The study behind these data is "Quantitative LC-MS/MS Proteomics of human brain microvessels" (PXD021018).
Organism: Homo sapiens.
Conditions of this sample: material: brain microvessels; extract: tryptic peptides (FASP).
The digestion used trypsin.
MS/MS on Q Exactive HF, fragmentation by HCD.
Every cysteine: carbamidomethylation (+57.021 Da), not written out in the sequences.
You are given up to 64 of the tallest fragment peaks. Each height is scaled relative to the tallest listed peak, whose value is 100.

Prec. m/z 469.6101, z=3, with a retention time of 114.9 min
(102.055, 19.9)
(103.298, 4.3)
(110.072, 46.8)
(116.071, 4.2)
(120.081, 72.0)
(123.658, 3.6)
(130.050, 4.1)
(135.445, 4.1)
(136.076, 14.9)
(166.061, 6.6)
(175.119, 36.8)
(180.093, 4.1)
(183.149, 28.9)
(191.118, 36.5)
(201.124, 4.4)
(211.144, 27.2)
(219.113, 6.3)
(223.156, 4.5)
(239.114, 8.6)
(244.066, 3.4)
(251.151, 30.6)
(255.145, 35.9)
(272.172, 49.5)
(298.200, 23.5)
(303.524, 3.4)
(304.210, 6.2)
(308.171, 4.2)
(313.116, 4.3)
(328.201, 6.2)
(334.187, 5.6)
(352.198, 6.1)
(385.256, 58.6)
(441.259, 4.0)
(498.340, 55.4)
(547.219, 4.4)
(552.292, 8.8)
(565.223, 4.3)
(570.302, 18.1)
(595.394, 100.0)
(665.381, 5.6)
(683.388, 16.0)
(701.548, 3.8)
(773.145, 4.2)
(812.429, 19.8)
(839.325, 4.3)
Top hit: AFLHTLEPLIPR (firm)
Chemical formula: C67H107N17O16
Calculated mass: 1405.8082 Da
Mass error: +0.2 ppm
Explained intensity: 88%
Cleavages seen: 8 of 11
Protein: Scaffold protein ILK (ILK, Q13418)
Protein positions: 306-317
Taxon: Homo sapiens
Neutral mass: 1405.808 Da
Ion assignments:
ion	m/z
y1	175.119
y2	272.172
y3	385.256
y4	498.340
y5	595.394
y5 2+	298.200
b2	219.113
b5	570.302
b6	683.388
b7	812.429
y2-NH3	255.145
b5-H2O	552.292
b6-H2O	665.381
a2	191.118
int PL-CO	183.149
int PL	211.144
int LH-CO	223.156
int HT	239.114
int LH	251.151
int LHT-H2O	334.187
int LHT	352.198
immonium E	102.055
immonium H	110.072
immonium F	120.081